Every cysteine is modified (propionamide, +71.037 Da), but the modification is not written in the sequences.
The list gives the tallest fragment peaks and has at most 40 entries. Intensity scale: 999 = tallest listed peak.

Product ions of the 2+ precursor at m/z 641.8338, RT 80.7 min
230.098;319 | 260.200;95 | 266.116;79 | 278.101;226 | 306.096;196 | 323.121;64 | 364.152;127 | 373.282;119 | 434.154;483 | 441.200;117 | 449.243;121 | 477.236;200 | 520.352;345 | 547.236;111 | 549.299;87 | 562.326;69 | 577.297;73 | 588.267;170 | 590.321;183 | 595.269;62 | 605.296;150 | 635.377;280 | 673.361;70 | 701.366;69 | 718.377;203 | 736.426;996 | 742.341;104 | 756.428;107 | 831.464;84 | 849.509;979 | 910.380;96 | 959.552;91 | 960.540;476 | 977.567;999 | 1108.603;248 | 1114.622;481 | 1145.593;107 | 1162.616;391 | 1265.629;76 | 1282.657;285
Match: CMQLTDFILK, secure, 99%
Formula: C57H95N13O16S2; Calculated mass: 1281.6461 Da; Mass error: +5.4 ppm; Share of listed intensity explained: 67%; Bonds covered: 8 of 9; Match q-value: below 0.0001; Protein match: Large ribosomal subunit protein eL14 (RPL14, P50914); Location: 54-63; Organism: Homo sapiens; Order not shown by the fragments: L9-K10
Fragment assignments: y2 = 260.200; a2 = 278.101; b2 = 306.096; int TDF = 364.152; y3 = 373.282; b3 = 434.154; int LTDF = 477.236; y4 = 520.352; b4 = 547.236; y5 = 635.377; y6 = 736.426; y7 = 849.509; b7 = 910.380; y8-H2O = 959.552; y8-NH3 = 960.540; y8 = 977.567; y9 = 1108.603; prec = 1282.657

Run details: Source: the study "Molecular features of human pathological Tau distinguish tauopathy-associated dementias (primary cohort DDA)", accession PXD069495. The sample was obtained from Homo sapiens. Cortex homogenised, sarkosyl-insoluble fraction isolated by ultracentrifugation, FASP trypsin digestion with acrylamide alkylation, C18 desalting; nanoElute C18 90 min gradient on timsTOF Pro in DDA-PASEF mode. Conditions of this sample: material: cerebral cortex; clinical group: chronic traumatic encephalopathy; extract: sarkosyl-insoluble fraction. The protease used was trypsin. Instrument | timsTOF Pro.